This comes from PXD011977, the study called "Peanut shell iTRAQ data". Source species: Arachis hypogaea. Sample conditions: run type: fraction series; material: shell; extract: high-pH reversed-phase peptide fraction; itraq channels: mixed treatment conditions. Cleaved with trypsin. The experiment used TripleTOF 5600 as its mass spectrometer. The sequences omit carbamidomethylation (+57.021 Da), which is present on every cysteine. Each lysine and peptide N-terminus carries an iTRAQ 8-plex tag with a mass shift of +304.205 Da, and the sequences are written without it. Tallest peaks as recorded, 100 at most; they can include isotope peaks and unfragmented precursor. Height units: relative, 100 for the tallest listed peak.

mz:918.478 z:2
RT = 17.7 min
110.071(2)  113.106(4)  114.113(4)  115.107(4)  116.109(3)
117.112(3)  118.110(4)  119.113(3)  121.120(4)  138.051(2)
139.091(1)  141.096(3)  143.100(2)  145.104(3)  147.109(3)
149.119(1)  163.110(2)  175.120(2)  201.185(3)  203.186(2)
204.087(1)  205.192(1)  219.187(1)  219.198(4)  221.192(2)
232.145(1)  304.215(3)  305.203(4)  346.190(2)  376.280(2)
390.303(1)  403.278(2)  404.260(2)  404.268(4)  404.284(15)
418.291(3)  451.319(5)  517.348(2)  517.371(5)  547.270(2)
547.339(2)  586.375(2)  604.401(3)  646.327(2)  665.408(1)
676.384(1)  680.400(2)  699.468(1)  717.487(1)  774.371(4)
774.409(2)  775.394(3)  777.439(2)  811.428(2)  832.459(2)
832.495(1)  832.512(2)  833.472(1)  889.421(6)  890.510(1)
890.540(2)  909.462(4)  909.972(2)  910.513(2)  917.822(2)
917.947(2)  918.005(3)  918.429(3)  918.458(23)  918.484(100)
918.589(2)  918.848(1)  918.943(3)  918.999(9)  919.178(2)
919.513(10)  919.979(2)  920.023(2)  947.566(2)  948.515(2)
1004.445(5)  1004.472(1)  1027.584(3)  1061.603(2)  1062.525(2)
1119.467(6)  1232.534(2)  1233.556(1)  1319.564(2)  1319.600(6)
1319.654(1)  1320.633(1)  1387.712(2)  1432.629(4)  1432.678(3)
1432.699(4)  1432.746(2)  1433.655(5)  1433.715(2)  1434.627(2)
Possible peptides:
1. VLSIDDDQVSGGGGGR - 99%
Modifications: only the fixed ones
Elemental formula: C68[13C]7H126N23[15N]O29
Theoretical neutral mass: 1834.9328 Da
Bonds covered: 11 of 15
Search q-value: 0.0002
Order not shown by the fragments: D7-Q8, S10-G12
Assignments: 113.106 (tag reporter), 114.113 (tag reporter), 115.107 (tag reporter), 116.109 (tag reporter), 117.112 (tag reporter), 118.110 (tag reporter), 119.113 (tag reporter), 121.120 (tag reporter), 175.120 (y1), 232.145 (y2), 346.190 (y4), 404.284 (b1), 517.371 (b2), 547.270 (y7), 604.401 (b3), 646.327 (y8), 699.468 (b4-H2O), 717.487 (b4), 832.512 (b5), 889.421 (y10), 909.462 (prec-H2O^2+), 909.972 (prec-H2O^2+ iso1), 918.484 (prec^2+), 1004.445 (y11), 1119.467 (y12), 1319.600 (y14), 1432.678 (y15)